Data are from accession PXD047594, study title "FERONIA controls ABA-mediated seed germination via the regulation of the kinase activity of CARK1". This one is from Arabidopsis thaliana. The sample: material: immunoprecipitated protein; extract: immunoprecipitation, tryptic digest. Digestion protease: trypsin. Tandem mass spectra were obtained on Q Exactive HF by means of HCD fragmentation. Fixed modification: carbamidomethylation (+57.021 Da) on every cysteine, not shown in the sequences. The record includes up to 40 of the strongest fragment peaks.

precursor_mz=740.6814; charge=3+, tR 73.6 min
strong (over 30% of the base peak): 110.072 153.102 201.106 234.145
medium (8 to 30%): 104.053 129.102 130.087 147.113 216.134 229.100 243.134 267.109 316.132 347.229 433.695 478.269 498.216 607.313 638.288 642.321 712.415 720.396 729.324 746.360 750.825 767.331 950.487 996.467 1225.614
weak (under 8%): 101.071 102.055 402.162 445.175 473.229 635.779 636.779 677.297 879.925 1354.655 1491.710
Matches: {"PMSEQGVHEFQTEIEMLSK": "99%"}
PTMs: none; Elemental formula: C95H150N24O33S2; Monoisotopic mass: 2219.0239 Da; Precursor error: -0.7 ppm; Cleavages seen: 13 of 18; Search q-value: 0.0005; Observed mass: 2219.022 Da
Matched peaks:
ion	m/z
Imm-Q	101.071
Imm-E	102.055
Imm-M	104.053
Imm-H	110.072
y1-H2O	129.102
y1-NH3	130.087
y1	147.113
a2	201.106
y2-H2O	216.134
b2	229.100
y2	234.145
int(EI)	243.134
int(HE)	267.109
b3	316.132
y3	347.229
int(SEQG)	402.162
b8²⁺	433.695
b4	445.175
y4	478.269
b9²⁺	498.216
y5	607.313
b11²⁺	635.779
b12-H2O²⁺	677.297
y6	720.396
b7	729.324
y12²⁺	746.360
b13²⁺	750.825
y15-NH3²⁺	879.925
y8	950.487
y17²⁺	996.467
y10	1225.614
y11	1354.655
y12	1491.710